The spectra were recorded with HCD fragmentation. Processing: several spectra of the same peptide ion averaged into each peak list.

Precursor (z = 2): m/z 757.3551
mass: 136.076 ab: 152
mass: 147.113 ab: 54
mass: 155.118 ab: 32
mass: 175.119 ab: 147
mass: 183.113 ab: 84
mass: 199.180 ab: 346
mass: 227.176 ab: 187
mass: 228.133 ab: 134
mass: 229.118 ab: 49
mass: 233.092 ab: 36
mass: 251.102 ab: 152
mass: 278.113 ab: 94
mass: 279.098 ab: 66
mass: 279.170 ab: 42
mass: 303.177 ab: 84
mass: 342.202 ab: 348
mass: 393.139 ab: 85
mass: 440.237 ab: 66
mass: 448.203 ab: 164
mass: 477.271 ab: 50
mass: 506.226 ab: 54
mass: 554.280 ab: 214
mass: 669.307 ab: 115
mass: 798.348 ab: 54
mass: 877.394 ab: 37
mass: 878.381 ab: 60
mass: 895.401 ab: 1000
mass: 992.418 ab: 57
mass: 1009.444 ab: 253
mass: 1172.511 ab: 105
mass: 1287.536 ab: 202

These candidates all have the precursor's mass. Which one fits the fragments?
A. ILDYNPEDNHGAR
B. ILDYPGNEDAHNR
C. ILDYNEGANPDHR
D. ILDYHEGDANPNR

Choice A (ILDYNPEDNHGAR). b and y ions with a match: 13 for A, 6 for B, 8 for C and 6 for D.

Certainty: 0.99
Fragment matches: 895.40 [y8]; 342.20 [b3]; 199.18 [a2]; 1009.44 [y9]; 554.28 [y5]; 1287.54 [y11]; 227.18 [b2]; 448.20 [y8(2+)]; 136.08 [immonium Y]; 251.10 [int(DY-CO)]; 175.12 [y1]; 669.31 [y6]; 1172.51 [y10]; 278.11 [int(YN)]; 393.14 [int(DYN)]; 303.18 [y3]; 440.24 [y4]; 279.10 [int(DY)]; 878.38 [y8-NH3]; 992.42 [y9-NH3]; 798.35 [y7]; 506.23 [int(LDYN)]; 229.12 [int(LD)]; 877.39 [y8-H2O]